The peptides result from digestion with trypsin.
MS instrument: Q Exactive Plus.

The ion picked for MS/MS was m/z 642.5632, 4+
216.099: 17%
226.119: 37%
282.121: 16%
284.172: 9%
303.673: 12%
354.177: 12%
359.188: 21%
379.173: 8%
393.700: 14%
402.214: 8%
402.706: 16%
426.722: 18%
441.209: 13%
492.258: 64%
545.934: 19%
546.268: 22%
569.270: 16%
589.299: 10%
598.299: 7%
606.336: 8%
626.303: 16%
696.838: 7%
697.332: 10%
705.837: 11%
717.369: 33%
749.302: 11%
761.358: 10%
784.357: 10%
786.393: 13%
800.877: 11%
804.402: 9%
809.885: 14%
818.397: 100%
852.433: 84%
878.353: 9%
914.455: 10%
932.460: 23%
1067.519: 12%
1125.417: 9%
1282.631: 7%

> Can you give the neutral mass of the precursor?
Result 2566.224 Da; calc: (m/z − 1.00728) × 4.

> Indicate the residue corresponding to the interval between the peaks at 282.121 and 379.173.
Gap 97.052: proline (P), residue mass 97.053.

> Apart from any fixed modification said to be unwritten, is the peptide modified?
No, none to report.

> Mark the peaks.
284.172 [y2+ +HK], 852.433 [y7+], 426.722 [y7++], 1067.519 [y9+ +SQ], 598.299 [y10++ +Q], 705.837 [y12++ +QS], 818.397 [y14++ +PQ], 545.934 [y14+++], 282.121 [b3+ +SGH], 379.173 [b4+ +P], 492.258 [b5+ +L], 717.369 [b7+ +PQ], 359.188 [b7++], 804.402 [b8+ +S], 402.706 [b8++], 932.460 [b9+ +Q], 696.838 [y12-H2O++], 697.332 [y12-NH3++], 761.358 [y13-NH3++], 809.885 [y14-NH3++], 786.393 [b8-H2O+], 393.700 [b8-H2O++], 914.455 [b9-H2O+], 216.099 [internal-QS], 226.119 [internal-PQ], 354.177 [internal-QPQ], 441.209 [internal-PQSQ], 569.270 [internal-PQQSQ], 546.268 [y14+++ M+1]

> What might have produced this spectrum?
SGHPLPQSQPQQSQSQPSQQQHK
Match confidence: 0.99
Next best: -

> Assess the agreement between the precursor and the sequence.
Taking 642.5641 as the calculated m/z, the error equals -1.4 ppm.

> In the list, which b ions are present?
b3, b4, b5, b7, b8 and b9.

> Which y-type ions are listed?
y2, y7, y9, y10, y12 and y14.

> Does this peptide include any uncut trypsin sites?
The peptide contains none.